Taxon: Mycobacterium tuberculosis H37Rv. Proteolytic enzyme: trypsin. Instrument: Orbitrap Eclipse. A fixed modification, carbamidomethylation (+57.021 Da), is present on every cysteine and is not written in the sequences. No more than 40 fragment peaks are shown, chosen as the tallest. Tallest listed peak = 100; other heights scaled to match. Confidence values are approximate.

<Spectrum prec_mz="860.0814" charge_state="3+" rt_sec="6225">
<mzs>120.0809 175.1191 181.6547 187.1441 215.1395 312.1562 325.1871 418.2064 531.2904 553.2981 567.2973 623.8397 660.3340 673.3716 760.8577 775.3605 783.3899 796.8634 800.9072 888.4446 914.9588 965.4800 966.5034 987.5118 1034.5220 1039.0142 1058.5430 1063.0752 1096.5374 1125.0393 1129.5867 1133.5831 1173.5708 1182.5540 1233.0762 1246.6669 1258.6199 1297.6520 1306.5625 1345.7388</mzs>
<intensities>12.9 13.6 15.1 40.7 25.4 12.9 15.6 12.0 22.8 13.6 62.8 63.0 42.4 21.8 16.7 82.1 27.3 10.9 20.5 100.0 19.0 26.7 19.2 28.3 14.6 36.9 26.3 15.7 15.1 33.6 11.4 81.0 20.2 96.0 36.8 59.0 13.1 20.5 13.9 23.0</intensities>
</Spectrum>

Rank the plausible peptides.
* LTDGDFTLDREAADAVLDEINER | almost certain

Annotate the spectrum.
y(1) 175.1191; y(3) 418.2064; y(4) 531.2904; y(5) 660.3340; y(6) 775.3605; y(7) 888.4446; y(8) 987.5118; y(9) 1058.5430; y(10) 1173.5708; y(14)²⁺ 800.9072; y(16)²⁺ 914.9588; y(17)²⁺ 965.4800; y(18)²⁺ 1039.0142; y(19)²⁺ 1096.5374; y(20)²⁺ 1125.0393; y(21)²⁺ 1182.5540; y(22)²⁺ 1233.0762; b(2) 215.1395; y(12)-H2O 1297.6520; b(3)-H2O 312.1562; a(2) 187.1441; immonium F 120.0809

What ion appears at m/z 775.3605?
Ion y(6) is the peak at m/z 775.3605: the last 6 residues (DEINER), charge 1+.

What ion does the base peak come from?
It is y(7) at m/z 888.4446: the last 7 residues (LDEINER), charge 1+.

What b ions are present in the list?
b2.